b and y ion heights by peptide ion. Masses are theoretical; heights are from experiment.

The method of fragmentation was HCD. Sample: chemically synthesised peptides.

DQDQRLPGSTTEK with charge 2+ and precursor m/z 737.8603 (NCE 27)
1. 147.113	25 <y1>
2. 558.804	100 <y10 2+>
3. 680.347	75 <y12 2+>
4. 719.357	38 <y7>
5. 756.363	38 <b6>
6. 1328.608	25 <b12>

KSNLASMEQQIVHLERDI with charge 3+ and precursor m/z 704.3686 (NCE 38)
1. 132.102	5 <y1>
2. 216.134	8 <b2>
3. 247.129	2 <y2>
4. 330.177	5 <b3>
5. 391.711	29 <y6 2+>
6. 403.230	24 <y3>
7. 431.210	5 <b8 2+>
8. 441.246	5 <y7 2+>
9. 443.261	9 <b4>
10. 495.240	2 <b9 2+>
11. 497.788	2 <y8 2+>
12. 514.298	12 <b5>
13. 532.273	44 <y4>
14. 559.269	4 <b10 2+>
15. 601.330	15 <b6>
16. 625.846	2 <y10 2+>
17. 645.357	56 <y5>
18. 690.367	3 <y11 2+>
19. 732.371	19 <b7>
20. 782.416	100 <y6>
21. 799.404	6 <y13 2+>
22. 834.922	4 <y14 2+>
23. 861.413	19 <b8>
24. 881.484	87 <y7>
25. 891.464	4 <y15 2+>
26. 989.472	11 <b9>
27. 994.568	31 <y8>
28. 1117.531	9 <b10>
29. 1122.627	18 <y9>
30. 1230.615	2 <b11>
31. 1250.685	7 <y10>
32. 1379.728	5 <y11>

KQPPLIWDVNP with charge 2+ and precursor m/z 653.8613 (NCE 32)
1. 116.071	100 <y1>
2. 230.114	30 <y2>
3. 257.161	10 <b2>
4. 489.774	6 <b8 2+>
5. 564.350	10 <b5>
6. 677.434	34 <b6>
7. 863.514	7 <b7>
8. 978.541	27 <b8>
9. 1050.562	9 <y9>
10. 1077.609	16 <b9>
11. 1191.652	21 <b10>

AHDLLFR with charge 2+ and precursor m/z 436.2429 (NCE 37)
1. 175.119	62 <y1>
2. 209.103	100 <b2>
3. 322.187	18 <y2>
4. 324.130	23 <b3>
5. 400.724	33 <y6 2+>
6. 435.271	20 <y3>
7. 437.214	4 <b4>
8. 548.355	74 <y4>
9. 663.382	95 <y5>
10. 800.441	3 <y6>

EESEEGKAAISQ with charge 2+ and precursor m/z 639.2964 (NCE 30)
1. 147.076	55 <y1>
2. 234.108	100 <y2>
3. 259.092	24 <b2>
4. 346.124	11 <b3>
5. 347.193	4 <y3>
6. 418.230	1 <y4>
7. 475.167	4 <b4>
8. 489.267	2 <y5>
9. 522.746	1 <b10 2+>
10. 604.210	2 <b5>
11. 617.362	4 <y6>
12. 661.231	1 <b6>
13. 674.383	26 <y7>
14. 789.326	2 <b7>
15. 803.426	20 <y8>
16. 860.363	4 <b8>
17. 931.400	11 <b9>
18. 1019.500	25 <y10>
19. 1044.484	12 <b10>
20. 1131.516	5 <b11>

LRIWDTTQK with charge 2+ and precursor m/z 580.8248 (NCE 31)
1. 147.113	36 <y1>
2. 270.192	10 <b2>
3. 275.171	15 <y2>
4. 342.695	3 <b5 2+>
5. 376.219	9 <y3>
6. 383.277	4 <b3>
7. 393.219	4 <b6 2+>
8. 477.267	37 <y4>
9. 569.356	13 <b4>
10. 592.294	6 <y5>
11. 684.383	100 <b5>
12. 778.373	6 <y6>
13. 785.430	27 <b6>
14. 886.478	45 <b7>
15. 891.457	11 <y7>
16. 1014.537	40 <b8>

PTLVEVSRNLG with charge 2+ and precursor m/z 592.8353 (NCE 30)
1. 189.123	3 <y2>
2. 199.108	51 <b2>
3. 312.192	46 <b3>
4. 411.260	19 <b4>
5. 441.756	5 <b8 2+>
6. 459.267	7 <y4>
7. 493.785	1 <y9 2+>
8. 498.777	21 <b9 2+>
9. 540.303	12 <b5>
10. 546.299	29 <y5>
11. 555.319	10 <b10 2+>
12. 639.371	3 <b6>
13. 645.368	42 <y6>
14. 726.403	1 <b7>
15. 774.410	100 <y7>
16. 873.479	79 <y8>
17. 882.504	4 <b8>
18. 986.563	65 <y9>
19. 996.547	6 <b9>
20. 1087.611	34 <y10>